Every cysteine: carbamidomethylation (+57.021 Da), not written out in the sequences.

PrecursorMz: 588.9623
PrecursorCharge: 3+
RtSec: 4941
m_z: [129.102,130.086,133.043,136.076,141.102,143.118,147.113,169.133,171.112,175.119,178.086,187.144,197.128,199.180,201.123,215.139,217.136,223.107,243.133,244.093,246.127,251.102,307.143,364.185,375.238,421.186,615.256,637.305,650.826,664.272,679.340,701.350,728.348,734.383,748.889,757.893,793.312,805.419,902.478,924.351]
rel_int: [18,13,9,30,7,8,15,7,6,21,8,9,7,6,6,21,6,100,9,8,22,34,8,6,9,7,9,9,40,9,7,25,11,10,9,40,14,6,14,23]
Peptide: SYLTPVRDEEAESLR (confidence 90%)
Elemental formula: C75H121N21O28
Precursor error: -2.2 ppm
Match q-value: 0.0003
Protein: Protein phosphatase 1 regulatory subunit 12B (Ppp1r12b, Q8BG95)
Protein's organism: Mus musculus
Measured neutral mass: 1763.865 Da
Order taken from the database: S1-Y2, P5-E12, S13-L14
Peaks accounted for: imm Y = 136.076 | internal-PV-CO = 169.133 | y1 = 175.119 | internal-LT-CO = 187.144 | internal-PV = 197.128 | internal-SL = 201.123 | internal-LT = 215.139 | a2 = 223.107 | b2 = 251.102 | b3 = 364.185 | y3 = 375.238 | y11 2+ = 650.826 | y12 2+ = 701.350 | y13-H2O 2+ = 748.889 | y13 2+ = 757.893

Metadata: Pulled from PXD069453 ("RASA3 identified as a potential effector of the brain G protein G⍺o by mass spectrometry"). The analysed material came from Mus musculus. The digestion used trypsin. Instrument: Q Exactive Plus (fragmentation by HCD).